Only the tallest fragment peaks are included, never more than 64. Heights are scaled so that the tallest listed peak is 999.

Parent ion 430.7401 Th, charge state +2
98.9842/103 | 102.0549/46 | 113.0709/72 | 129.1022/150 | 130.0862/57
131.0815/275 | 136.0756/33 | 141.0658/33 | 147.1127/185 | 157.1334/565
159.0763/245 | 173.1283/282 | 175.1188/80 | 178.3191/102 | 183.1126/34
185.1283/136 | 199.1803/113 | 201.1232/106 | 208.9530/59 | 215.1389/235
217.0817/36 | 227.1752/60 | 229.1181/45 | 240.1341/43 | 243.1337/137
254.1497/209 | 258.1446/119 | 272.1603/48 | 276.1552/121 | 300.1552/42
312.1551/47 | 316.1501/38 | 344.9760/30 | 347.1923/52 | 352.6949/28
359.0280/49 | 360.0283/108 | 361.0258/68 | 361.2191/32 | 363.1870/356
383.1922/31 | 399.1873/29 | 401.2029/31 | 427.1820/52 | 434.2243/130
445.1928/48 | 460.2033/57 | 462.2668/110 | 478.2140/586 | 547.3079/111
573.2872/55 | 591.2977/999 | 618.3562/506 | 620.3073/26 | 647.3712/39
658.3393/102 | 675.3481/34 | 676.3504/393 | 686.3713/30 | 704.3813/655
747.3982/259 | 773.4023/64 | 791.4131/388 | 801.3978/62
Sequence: AIELSAEK
Confidence in the match: almost certain, 99%
Mods: none; Elemental formula: C37H65N9O14; Monoisotopic mass: 859.4651 Da; Precursor mass error: +0.6 ppm; Matched intensity: 26%; Bonds covered: 6 of 7
Fragment annotation:
- y1+, 147.1127
- y2+, 276.1552
- y3+, 347.1923
- y4+, 434.2243
- y5+, 547.3079
- y6+, 676.3504
- b2+, 185.1283
- y1-H2O+, 129.1022
- y1-NH3+, 130.0862
- y2-H2O+, 258.1446
- y6-H2O+, 658.3393
- a2+, 157.1334
- int. LSA-H2O, 254.1497
- int. LSA, 272.1603
- int. ELSA, 401.2029
- imm(E), 102.0549

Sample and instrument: Experimental condition: organism: Homo sapiens; method: Orbitrap Fusion Lumos, trypsin digest, EThcD. Protein digestion was performed with trypsin. These are HCD spectra.